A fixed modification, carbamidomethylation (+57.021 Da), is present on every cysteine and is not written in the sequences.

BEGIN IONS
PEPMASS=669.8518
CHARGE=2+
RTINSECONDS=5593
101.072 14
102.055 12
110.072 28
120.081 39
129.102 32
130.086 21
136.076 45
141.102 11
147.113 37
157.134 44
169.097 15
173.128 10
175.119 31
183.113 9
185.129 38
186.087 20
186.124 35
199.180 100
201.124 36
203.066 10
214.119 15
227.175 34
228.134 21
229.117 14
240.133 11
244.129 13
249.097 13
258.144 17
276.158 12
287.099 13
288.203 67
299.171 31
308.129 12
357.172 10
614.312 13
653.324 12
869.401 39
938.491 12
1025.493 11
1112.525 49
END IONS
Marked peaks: 102.055 imm(E); 136.076 imm(Y); 175.119 y1; 199.180 a2; 227.175 b2; 240.133 int. LSG-H2O; 244.129 int. SGV; 258.144 int. LSG; 288.203 y2; 653.324 y5; 869.401 y7; 1025.493 y9; 1112.525 y10
Top candidate: LLSGVSEYSDIR 99%
Explained intensity: 44%
Backbone bonds with an ion: 6 of 11
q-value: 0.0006
From protein: UBX domain-containing protein 3 (ubxn-3, H2L056)
Residues: 441-452
Taxon: Caenorhabditis elegans

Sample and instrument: Species in the dataset: Caenorhabditis elegans and Homo sapiens. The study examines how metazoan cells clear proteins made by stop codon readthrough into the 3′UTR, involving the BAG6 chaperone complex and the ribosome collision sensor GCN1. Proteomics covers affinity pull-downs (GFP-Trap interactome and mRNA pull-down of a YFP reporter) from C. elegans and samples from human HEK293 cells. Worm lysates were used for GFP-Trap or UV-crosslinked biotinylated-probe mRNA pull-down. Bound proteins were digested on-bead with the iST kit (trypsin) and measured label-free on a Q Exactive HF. Proteolysis: trypsin. Fragmentation: HCD; instrument: Q Exactive HF.